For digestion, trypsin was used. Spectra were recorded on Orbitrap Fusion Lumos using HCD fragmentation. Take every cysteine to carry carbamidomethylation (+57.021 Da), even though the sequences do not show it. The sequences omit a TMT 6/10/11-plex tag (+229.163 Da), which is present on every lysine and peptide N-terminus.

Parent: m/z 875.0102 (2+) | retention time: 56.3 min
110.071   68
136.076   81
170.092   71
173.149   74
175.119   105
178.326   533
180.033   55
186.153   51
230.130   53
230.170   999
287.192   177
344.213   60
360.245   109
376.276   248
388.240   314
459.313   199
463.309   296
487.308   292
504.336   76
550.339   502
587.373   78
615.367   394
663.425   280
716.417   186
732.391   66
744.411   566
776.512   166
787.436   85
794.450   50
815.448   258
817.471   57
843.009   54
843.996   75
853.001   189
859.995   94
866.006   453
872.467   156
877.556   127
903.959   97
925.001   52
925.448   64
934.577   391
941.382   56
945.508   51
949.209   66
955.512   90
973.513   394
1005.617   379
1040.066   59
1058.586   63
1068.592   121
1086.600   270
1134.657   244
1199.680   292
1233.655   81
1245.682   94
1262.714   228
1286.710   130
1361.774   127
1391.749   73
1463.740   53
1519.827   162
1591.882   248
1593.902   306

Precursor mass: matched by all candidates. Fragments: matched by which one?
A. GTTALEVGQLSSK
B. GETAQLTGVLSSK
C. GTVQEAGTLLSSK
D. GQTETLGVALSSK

GTVQEAGTLLSSK, labeled C. How many b and y ions match? 10 for A, 8 for B, 22 for C and 8 for D.

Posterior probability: 99%
What each peak is: 230.170 = whole tag, 287.192 = b1, 360.245 = a2, 376.276 = y1, 388.240 = b2, 459.313 = a3, 463.309 = y2, 487.308 = b3, 550.339 = y3, 587.373 = a4, 615.367 = b4, 663.425 = y4, 716.417 = a5, 744.411 = b5, 776.512 = y5, 815.448 = b6, 866.006 = parent-H2O²⁺, 872.467 = b7, 877.556 = y6, 934.577 = y7, 955.512 = b8-H2O, 973.513 = b8, 1005.617 = y8, 1068.592 = b9-H2O, 1086.600 = b9, 1134.657 = y9, 1199.680 = b10, 1245.682 = y10-NH3, 1262.714 = y10, 1286.710 = b11, 1361.774 = y11